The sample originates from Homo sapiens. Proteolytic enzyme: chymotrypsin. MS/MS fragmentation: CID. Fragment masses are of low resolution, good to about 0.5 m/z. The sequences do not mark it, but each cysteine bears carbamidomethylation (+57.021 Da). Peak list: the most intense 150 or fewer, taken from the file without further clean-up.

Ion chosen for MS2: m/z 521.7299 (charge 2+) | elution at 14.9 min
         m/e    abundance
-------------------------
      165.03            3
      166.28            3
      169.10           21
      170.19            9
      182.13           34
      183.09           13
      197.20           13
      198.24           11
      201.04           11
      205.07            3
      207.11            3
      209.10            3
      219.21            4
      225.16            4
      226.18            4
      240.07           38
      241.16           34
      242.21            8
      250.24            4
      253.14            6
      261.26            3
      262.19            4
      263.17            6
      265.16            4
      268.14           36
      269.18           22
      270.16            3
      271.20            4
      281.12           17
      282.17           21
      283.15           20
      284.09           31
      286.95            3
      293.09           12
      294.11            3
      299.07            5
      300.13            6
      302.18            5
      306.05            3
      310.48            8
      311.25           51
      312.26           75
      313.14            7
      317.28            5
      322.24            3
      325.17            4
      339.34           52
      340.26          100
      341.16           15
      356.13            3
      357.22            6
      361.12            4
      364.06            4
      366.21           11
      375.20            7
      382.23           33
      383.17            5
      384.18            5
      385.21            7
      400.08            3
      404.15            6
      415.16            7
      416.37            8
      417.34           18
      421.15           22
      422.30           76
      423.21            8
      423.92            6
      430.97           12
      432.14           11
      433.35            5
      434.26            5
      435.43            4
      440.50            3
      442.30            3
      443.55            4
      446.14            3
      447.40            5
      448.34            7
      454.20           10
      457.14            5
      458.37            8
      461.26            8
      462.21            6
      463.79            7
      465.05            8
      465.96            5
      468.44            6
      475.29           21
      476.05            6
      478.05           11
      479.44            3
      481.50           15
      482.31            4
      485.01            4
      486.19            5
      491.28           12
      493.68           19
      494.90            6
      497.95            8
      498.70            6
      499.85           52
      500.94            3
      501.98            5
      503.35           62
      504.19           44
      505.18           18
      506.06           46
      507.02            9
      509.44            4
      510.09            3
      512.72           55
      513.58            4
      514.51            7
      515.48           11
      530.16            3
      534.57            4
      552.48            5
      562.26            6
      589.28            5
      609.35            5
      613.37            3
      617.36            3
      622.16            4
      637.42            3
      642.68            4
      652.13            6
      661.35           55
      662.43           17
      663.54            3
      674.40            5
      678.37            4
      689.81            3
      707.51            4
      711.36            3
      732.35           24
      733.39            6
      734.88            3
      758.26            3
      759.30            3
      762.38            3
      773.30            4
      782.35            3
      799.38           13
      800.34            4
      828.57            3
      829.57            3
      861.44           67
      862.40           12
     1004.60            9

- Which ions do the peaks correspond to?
  182.13 is y1 | 311.25 is y2 | 382.23 is y3 | 799.38 is y7 | 491.28 is b4 | 562.26 is b5 | 661.35 is b6 | 732.35 is b7 | 861.44 is b8 | 512.72 is prec-H2O++ | 383.17 is y3 iso1 | 662.43 is b6 iso1 | 733.39 is b7 iso1 | 800.34 is y7 iso1 | 862.40 is b8 iso1

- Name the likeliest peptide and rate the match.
  DKSCAVAEY
Assignment confidence: almost certain